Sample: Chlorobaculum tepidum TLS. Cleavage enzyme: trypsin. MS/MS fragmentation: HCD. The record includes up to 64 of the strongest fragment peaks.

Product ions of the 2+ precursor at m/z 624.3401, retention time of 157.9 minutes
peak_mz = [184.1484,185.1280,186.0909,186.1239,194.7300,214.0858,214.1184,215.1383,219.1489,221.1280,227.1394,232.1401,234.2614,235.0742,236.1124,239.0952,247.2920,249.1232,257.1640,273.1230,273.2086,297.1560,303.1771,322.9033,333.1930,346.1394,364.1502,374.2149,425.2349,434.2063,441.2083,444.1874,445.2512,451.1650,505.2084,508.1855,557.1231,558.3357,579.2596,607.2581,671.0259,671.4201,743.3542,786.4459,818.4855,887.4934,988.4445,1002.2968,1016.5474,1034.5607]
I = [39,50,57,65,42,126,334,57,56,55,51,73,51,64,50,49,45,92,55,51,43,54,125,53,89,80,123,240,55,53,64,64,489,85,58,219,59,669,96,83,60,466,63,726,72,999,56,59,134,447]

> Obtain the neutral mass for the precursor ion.
1246.666 Da, calculated as (m/z − 1.00728) × 2.

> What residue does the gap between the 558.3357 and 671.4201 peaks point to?
The observed gap, 113.0844, agrees with the residue mass of leucine or isoleucine (L/I), 113.0841.

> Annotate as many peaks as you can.
ion	m/z
y2	303.1771
y3	374.2149
y5	558.3357
y6	671.4201
b3	364.1502
b3-18	346.1394

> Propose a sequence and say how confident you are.
EAYVNLALAQR
ID confidence: 0.98
Alternative assignments: none in contention

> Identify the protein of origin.
Lipoprotein releasing system (lolC, Q8KC24), residues 219 to 229.

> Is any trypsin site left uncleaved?
Count: 0.

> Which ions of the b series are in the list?
b3.

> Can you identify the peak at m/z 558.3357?
At m/z 558.3357 the ion is y5, which denotes the last 5 residues (ALAQR), charge 1+.